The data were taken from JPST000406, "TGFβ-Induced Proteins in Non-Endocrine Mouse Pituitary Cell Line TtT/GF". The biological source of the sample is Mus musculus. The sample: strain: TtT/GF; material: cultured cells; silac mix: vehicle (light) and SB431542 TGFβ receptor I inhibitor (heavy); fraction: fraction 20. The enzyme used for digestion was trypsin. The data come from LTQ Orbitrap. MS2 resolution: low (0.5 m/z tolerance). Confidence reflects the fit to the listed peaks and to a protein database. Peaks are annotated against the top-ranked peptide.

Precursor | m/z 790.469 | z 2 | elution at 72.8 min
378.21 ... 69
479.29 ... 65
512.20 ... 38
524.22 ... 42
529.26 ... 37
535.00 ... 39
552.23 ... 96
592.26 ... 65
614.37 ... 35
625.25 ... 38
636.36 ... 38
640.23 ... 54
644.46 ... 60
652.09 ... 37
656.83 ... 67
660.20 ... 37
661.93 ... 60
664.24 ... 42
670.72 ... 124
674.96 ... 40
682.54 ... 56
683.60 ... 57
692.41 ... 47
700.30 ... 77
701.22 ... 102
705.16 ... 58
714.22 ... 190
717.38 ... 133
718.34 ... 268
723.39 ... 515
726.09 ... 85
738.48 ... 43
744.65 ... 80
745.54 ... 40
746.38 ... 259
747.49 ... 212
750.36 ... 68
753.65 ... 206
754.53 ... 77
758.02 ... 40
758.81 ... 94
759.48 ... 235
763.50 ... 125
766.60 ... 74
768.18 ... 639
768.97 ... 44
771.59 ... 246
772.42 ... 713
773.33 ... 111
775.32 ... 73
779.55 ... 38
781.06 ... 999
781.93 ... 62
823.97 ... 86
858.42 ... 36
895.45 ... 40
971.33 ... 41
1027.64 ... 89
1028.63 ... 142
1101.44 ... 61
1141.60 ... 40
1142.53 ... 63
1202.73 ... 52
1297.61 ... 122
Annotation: y(3) +PQK[Label:13C(6)] at 378.21, y(4) +T at 479.29, y(5) +L at 592.26, y(9) at 1028.63, b(5) at 552.23, b(11) at 1202.73, b(8)-NH3 at 858.42, a(5) at 524.22, p-H2O++ at 781.06
Candidate: NVSHNPLLLLTPQK[Label:13C(6)] (99%)
Modifications: a heavy SILAC label on K14
Chemical formula: C65[13C]6H120N20O20
Monoisotopic mass: 1578.9189 Da
Share of listed intensity explained: 20%
Cleavages seen: 4 of 13
From protein: Cytosolic phospholipase A2 (Pla2g4a, P47713)
Taxon: Mus musculus
Measured neutral mass: 1578.923 Da
Order taken from the database: N1-N5, P6-L9, P12-K14